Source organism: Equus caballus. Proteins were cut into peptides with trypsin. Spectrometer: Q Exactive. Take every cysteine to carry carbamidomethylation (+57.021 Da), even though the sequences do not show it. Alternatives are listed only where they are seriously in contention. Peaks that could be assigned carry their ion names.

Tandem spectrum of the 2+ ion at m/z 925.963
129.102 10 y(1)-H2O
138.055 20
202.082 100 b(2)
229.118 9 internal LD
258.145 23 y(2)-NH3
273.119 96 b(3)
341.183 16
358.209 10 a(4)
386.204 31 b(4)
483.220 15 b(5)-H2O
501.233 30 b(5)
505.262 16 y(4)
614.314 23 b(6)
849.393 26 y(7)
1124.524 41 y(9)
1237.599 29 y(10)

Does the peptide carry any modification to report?
No, nothing to report.

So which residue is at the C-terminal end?
Lysine (K).

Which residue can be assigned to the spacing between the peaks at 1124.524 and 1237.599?
Delta = 113.075; match: leucine or isoleucine (L/I) (residue mass 113.084).

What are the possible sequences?
SNALDIIFQTDQTEQK (confidence 0.99)

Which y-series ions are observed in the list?
y4, y7, y9 and y10.

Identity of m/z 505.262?
The peak at m/z 505.262 comes from y(4), that is, the last 4 residues (TEQK), charge 1+.

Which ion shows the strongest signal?
The peak at m/z 202.082 belongs to b(2), i.e. the first 2 residues (SN), charge 1+.

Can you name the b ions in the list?
b2, b3, b4, b5 and b6.